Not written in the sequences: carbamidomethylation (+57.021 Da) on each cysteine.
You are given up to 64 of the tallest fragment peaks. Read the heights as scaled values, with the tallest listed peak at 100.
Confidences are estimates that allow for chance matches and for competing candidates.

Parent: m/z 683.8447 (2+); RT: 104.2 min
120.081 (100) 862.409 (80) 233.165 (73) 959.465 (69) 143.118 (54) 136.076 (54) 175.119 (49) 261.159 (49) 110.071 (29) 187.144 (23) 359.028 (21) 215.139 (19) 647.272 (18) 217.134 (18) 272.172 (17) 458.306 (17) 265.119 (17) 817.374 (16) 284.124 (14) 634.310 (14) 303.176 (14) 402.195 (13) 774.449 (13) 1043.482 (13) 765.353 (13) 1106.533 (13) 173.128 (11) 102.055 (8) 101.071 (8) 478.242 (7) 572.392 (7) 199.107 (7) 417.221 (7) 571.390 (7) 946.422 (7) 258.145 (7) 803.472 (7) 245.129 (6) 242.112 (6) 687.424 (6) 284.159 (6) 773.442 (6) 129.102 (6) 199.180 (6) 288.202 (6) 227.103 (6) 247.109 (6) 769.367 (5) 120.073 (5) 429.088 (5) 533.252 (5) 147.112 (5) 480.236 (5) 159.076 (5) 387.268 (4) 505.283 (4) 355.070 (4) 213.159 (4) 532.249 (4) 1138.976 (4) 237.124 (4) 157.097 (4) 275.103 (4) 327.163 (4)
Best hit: LFFPPMTTEQR - 99%
Bond coverage: 7 of 10; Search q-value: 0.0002; Taxon: Helicobacter pylori; Neutral mass: 1365.675 Da
Annotation:
| m/z | ion |
|---|---|
| 101.071 | Q immonium |
| 102.055 | E immonium |
| 120.081 | F immonium |
| 175.119 | y1 |
| 217.134 | internal FP-CO |
| 233.165 | a2 |
| 245.129 | internal FP |
| 261.159 | b2 |
| 303.176 | y2 |
| 480.236 | y8²⁺ |
| 505.283 | b4 |
| 634.310 | y5 |
| 765.353 | y6 |
| 862.409 | y7 |
| 959.465 | y8 |
| 1106.533 | y9 |

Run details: Conditions of this sample: organism: Helicobacter pylori. The proteins had been digested by trypsin.